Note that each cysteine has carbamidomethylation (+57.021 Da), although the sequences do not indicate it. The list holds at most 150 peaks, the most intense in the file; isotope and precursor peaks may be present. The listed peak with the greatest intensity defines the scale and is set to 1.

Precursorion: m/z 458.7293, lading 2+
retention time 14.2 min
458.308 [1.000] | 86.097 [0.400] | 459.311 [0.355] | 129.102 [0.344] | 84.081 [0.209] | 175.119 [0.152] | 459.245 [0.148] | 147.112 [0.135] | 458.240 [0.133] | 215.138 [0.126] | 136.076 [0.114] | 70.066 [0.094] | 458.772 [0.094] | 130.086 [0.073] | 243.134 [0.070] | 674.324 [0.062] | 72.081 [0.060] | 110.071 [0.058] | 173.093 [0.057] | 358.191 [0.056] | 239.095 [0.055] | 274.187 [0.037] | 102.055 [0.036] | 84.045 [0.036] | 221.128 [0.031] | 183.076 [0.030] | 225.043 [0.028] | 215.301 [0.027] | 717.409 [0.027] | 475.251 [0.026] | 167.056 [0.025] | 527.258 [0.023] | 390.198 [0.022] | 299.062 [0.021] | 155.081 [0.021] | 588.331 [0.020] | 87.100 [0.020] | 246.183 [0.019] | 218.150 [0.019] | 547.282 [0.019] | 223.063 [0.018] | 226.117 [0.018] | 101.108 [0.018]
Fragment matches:
y1 +K: 147.112
y5: 674.324
b2 +IE: 243.134
b3 +F: 390.198
b4 +H: 527.258
y1-H2O: 129.102
y1-NH3: 130.086
a2: 215.138
E-H2O immonium: 84.045
K-NH3 immonium: 84.081
L/I immonium: 86.097
K immonium: 101.108
E immonium: 102.055
H immonium: 110.071
L/I immonium M+1: 87.100
Hits:
1. IEFHNEK, probability 99%
Calculated mass: 915.4450 Da | Mass error: -1.1 ppm | Bonds covered: 4 of 6 | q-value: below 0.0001

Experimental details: Sampled organism(s): Nasonia vitripennis. Proteins were subjected to digestion with trypsin. Acquired on Q Exactive HF.